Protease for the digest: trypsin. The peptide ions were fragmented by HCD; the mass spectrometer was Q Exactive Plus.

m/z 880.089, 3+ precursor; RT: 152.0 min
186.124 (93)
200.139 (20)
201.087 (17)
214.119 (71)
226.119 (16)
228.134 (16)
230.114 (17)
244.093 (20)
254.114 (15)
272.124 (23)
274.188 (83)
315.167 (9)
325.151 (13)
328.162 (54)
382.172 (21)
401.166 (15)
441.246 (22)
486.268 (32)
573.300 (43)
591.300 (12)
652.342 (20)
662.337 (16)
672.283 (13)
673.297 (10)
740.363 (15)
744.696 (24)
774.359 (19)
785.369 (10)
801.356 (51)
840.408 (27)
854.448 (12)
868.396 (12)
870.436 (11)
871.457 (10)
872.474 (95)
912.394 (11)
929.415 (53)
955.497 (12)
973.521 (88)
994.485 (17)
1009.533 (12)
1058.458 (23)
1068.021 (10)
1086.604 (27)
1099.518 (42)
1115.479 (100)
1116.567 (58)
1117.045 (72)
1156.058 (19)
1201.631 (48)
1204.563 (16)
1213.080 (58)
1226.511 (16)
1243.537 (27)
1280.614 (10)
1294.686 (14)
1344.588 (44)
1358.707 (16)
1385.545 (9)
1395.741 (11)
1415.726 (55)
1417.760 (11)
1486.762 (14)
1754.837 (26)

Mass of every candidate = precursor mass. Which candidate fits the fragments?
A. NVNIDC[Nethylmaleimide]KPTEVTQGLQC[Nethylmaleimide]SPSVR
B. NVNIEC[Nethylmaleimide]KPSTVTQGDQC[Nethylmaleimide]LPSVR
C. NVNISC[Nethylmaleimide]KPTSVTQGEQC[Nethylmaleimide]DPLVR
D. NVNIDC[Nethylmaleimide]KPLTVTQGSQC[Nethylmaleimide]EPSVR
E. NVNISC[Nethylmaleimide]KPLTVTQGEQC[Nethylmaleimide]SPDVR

Option E: NVNISC[Nethylmaleimide]KPLTVTQGEQC[Nethylmaleimide]SPDVR.

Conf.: 99%
Peak annotations:
* 186.124 = a2
* 200.139 = NI-CO internal
* 214.119 = b2
* 228.134 = NI internal
* 230.114 = TQ internal
* 274.188 = y2
* 315.167 = NIS internal
* 328.162 = b3
* 441.246 = b4
* 486.268 = y4
* 573.300 = y5
* 801.356 = y6
* 912.394 = y7-NH3
* 929.415 = y7
* 1058.458 = y8
* 1099.518 = y18 2+
* 1115.479 = y9
* 1156.058 = y19 2+
* 1204.563 = y20-NH3 2+
* 1213.080 = y20 2+
* 1226.511 = y10-NH3
* 1243.537 = y10
* 1294.686 = b11
* 1344.588 = y11
* 1395.741 = b12
* 1754.837 = y15